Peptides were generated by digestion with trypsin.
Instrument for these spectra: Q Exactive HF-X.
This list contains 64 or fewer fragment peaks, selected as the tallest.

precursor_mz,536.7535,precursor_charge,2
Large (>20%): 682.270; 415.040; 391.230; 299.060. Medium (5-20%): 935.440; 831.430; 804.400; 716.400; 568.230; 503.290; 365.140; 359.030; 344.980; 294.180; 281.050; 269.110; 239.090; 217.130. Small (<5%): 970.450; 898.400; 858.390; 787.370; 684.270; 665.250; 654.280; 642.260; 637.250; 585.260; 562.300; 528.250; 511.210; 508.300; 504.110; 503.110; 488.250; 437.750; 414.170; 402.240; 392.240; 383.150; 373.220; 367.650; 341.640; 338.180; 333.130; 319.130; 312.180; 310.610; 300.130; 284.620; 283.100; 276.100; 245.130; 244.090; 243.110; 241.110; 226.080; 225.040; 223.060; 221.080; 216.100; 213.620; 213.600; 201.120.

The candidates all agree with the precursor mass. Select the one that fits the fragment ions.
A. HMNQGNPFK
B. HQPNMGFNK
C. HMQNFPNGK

Option A: HMNQGNPFK.

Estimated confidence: very high, 99%
Identified fragments:
294.180,y2
391.230,y3
562.300,y5
804.400,y7
935.440,y8
269.110,b2
383.150,b3
511.210,b4
568.230,b5
284.620,b5^2+
682.270,b6
341.640,b6^2+
488.250,y4-NH3
787.370,y7-NH3
365.140,b3-H2O
276.100,b5-NH3^2+
665.250,b6-NH3
333.130,b6-NH3^2+
241.110,a2
654.280,a6
528.250,parent-NH3^2+
300.130,internal NQG
414.170,internal NQGN